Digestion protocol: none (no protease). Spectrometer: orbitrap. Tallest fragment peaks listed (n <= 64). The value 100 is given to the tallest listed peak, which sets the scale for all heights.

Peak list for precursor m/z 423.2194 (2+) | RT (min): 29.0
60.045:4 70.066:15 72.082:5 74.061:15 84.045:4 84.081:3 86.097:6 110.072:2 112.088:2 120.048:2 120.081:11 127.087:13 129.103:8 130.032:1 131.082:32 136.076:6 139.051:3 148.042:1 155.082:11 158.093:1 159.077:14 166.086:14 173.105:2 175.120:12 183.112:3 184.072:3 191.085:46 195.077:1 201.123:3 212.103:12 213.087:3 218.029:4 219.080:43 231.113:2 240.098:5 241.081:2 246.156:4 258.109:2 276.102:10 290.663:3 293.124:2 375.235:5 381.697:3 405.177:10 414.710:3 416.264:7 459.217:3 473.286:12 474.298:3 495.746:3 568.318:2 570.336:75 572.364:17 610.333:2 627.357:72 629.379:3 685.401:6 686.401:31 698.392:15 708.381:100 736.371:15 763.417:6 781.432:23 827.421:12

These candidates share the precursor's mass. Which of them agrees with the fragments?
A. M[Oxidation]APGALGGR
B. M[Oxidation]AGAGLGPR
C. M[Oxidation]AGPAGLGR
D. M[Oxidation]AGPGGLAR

M[Oxidation]AGPGGLAR (D).

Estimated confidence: 99%
Peaks accounted for: 70.066 imm. P | 86.097 imm. L/I | 112.088 imm. R-NH3 | 120.048 a1 | 155.082 b2-CH4SO | 158.093 y1-NH3 | 175.120 y1 | 191.085 a2 | 212.103 b3-CH4SO | 219.080 b2 | 246.156 y2 | 276.102 b3 | 414.710 precursor-NH3 2+ | 416.264 y4 | 473.286 y5 | 570.336 y6 | 610.333 y7-NH3 | 627.357 y7 | 698.392 y8